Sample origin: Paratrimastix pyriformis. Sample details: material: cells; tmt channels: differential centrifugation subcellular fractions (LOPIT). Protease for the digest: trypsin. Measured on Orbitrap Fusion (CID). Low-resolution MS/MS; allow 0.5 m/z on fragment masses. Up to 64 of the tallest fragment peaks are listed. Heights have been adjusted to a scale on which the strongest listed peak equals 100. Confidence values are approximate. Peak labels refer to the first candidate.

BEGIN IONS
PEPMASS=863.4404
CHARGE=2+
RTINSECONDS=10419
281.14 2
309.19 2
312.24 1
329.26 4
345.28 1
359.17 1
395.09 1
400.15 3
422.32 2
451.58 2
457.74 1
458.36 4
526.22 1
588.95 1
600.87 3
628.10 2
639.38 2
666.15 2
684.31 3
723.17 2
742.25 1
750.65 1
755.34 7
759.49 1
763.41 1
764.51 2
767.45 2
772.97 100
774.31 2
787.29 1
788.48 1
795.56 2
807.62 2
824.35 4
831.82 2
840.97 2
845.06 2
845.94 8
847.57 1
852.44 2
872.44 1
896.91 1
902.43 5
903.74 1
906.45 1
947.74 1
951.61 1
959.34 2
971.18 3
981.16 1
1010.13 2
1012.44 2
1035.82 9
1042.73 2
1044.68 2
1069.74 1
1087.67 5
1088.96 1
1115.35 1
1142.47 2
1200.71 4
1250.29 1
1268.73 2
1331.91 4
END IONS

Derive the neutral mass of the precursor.
The expression (m/z − 1.00728) × 2 evaluates to 1724.866 Da.

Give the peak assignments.
y(5)+ 639.38 | y(7)+ 824.35 | y(11)+ 1268.73 | b(2)+ 458.36 | b(4)+ 684.31 | b(5)+ 755.34 | b(6)+ 902.43 | b(8)+ 1087.67 | b(9)+ 1200.71 | b(10)+ 1331.91

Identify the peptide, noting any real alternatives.
(tmt)-DLPEAFGQLMNVY, high, 99%

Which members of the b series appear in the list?
b2, b4, b5, b6, b8, b9 and b10.

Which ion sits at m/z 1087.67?
The ion at m/z 1087.67 is b(8)+, corresponding to the first 8 residues (DLPEAFGQ), charge 1+.